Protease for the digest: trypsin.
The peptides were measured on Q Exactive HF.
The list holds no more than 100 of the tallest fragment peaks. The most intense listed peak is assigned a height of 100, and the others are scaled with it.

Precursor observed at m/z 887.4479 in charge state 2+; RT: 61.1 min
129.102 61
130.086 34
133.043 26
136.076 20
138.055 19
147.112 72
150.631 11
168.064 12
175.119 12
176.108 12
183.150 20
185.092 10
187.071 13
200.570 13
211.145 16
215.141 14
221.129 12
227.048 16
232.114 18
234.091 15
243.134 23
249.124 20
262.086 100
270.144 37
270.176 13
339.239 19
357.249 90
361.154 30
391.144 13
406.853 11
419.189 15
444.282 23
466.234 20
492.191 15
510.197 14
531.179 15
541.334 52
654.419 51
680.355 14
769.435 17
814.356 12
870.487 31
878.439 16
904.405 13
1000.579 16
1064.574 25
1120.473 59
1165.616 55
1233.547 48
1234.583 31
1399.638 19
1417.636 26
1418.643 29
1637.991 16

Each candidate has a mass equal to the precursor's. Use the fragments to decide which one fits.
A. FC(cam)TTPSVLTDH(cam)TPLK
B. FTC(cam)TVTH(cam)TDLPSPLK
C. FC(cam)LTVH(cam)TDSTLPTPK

Answer: B, FTC(cam)TVTH(cam)TDLPSPLK. The counts of b and y ions that match are 4 for A, 15 for B and 1 for C.

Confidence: good
Labelled peaks: 147.112 y1, 357.249 y3, 444.282 y4, 541.334 y5, 654.419 y6, 769.435 y7, 870.487 y8, 1064.574 y9, 1165.616 y10, 249.124 b2, 510.197 b4, 904.405 b7, 1120.473 b9, 1233.547 b10, 1417.636 b12, 129.102 y1-H2O, 130.086 y1-NH3, 339.239 y3-H2O, 391.144 b3-H2O, 492.191 b4-H2O, 1399.638 b12-H2O, 221.129 a2, 878.439 precursor-H2O(2+), 183.150 LP-CO internal, 185.092 PS internal, 211.145 LP internal, 234.091 TC(cam)-CO internal, 262.086 TC(cam) internal, 361.154 C(cam)TV internal, 133.043 imm C(cam), 1418.643 b12 isotope